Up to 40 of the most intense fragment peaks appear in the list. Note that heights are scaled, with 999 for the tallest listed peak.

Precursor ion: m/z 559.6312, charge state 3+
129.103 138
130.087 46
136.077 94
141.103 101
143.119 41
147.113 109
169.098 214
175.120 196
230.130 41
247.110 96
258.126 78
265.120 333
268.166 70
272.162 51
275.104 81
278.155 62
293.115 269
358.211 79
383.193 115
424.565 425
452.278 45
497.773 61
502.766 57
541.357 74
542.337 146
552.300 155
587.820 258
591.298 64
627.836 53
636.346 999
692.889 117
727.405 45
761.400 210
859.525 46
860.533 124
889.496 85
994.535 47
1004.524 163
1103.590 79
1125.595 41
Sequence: EYIPAVDKGIQNAMK, 99%
Elemental formula: C74H121N19O23S
Error: +6.8 ppm
Bonds covered: 10 of 14
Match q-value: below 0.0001
Source protein: Elongation factor G (fusA, A0A4P6HNU5)
Location: 536-550
Measured neutral mass: 1675.872 Da
Order not fixed by the main ion series: E1-Y2, G9-I10, Q11-A13
Peaks accounted for:
m/z 129.10: y1-H2O
m/z 130.09: y1-NH3
m/z 136.08: immonium Y
m/z 141.10: PA-CO internal
m/z 147.11: y1
m/z 169.10: PA internal
m/z 265.12: a2
m/z 268.17: PAV internal
m/z 275.10: b2-H2O
m/z 278.16: y2
m/z 293.12: b2
m/z 383.19: PAVD internal
m/z 424.57: y12^3
m/z 502.77: y9^2
m/z 552.30: y10^2
m/z 587.82: y11^2
m/z 591.30: y5
m/z 627.84: y12-NH3^2
m/z 636.35: y12^2
m/z 692.89: y13^2
m/z 761.40: y7
m/z 889.50: y8
m/z 1004.52: y9
m/z 1103.59: y10

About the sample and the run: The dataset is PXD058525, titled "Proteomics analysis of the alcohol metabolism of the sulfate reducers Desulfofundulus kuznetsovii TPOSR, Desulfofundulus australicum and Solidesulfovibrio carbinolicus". Sample conditions: material: cells; genotype: wild type; treatment: electron donor: ethanol; dose: 20 mM; medium: sulfate basal medium with cobalt and vitamin B12; time: mid-exponential phase. The peptides come from proteins digested with trypsin. Spectra from Orbitrap Exploris 480, fragmentation method HCD.